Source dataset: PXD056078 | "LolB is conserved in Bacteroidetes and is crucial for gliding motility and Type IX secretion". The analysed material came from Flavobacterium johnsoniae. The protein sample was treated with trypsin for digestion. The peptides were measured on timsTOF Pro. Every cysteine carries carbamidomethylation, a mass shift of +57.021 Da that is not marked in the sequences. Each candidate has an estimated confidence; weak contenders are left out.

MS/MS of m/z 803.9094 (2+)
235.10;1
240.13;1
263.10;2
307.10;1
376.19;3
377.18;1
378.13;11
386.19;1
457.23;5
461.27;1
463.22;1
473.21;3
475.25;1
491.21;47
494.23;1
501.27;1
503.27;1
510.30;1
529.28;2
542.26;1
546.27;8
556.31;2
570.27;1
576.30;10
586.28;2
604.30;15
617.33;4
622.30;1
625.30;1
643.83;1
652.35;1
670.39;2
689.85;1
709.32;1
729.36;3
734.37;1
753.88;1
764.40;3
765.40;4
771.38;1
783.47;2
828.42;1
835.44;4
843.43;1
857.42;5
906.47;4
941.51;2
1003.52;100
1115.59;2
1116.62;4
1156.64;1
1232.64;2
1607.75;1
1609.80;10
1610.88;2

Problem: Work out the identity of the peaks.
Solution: {"240.13": "PAA internal", "263.10": "DF internal", "376.19": "b3", "378.13": "DFD internal", "457.23": "y4-H2O", "463.22": "a4", "473.21": "b4-H2O", "475.25": "y4", "491.21": "b4", "529.28": "PAAFAA internal", "586.28": "b5-H2O", "604.30": "b5", "617.33": "y6", "689.85": "y13++", "764.40": "y7", "835.44": "y8", "843.43": "b8", "906.47": "y9", "1003.52": "y10", "1116.62": "y11"}

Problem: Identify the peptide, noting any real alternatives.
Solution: IDFDIPAAFAAEAQK
Match confidence: 99%

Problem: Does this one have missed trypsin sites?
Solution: Zero missed sites.